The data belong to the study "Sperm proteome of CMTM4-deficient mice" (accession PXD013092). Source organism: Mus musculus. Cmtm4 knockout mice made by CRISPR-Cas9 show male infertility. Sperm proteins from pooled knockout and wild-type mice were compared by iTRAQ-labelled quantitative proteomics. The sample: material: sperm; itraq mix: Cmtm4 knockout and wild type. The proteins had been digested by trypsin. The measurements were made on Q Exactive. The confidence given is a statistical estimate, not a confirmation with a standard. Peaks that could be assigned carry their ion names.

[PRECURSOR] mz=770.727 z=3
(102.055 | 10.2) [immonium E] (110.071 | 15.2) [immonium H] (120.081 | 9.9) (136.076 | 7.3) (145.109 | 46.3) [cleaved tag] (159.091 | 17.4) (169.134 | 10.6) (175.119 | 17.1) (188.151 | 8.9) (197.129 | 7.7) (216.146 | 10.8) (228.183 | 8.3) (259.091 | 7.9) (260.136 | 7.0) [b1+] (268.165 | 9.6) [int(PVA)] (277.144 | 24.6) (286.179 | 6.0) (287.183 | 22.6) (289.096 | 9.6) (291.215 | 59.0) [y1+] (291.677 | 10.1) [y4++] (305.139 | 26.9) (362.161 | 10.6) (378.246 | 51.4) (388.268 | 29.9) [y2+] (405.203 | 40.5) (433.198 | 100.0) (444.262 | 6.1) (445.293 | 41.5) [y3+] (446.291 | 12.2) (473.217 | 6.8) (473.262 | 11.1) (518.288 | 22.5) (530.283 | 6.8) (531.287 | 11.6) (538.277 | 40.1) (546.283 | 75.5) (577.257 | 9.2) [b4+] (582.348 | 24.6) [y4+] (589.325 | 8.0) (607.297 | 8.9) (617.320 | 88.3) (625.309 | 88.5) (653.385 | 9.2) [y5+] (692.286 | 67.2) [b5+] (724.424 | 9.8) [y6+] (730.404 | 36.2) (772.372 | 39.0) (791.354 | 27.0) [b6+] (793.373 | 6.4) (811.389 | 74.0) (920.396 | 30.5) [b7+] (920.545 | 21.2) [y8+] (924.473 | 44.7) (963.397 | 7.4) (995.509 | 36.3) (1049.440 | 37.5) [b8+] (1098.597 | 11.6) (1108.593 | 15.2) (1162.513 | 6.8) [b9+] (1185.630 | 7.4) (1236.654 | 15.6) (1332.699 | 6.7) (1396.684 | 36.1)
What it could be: {"[iTRAQ4plex]-DTSEDVEELVEPVAAHGPK[iTRAQ4plex]": "99%"}
PTMs: an iTRAQ 4-plex tag on the N-terminus and an iTRAQ 4-plex tag on K19 | Calculated monoisotopic mass: 2309.1631 Da | Intensity explained: 30% | Bonds covered: 14 of 18 | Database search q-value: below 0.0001 | Residues whose order the peaks leave open: T2-E4, V10-E11, P12-V13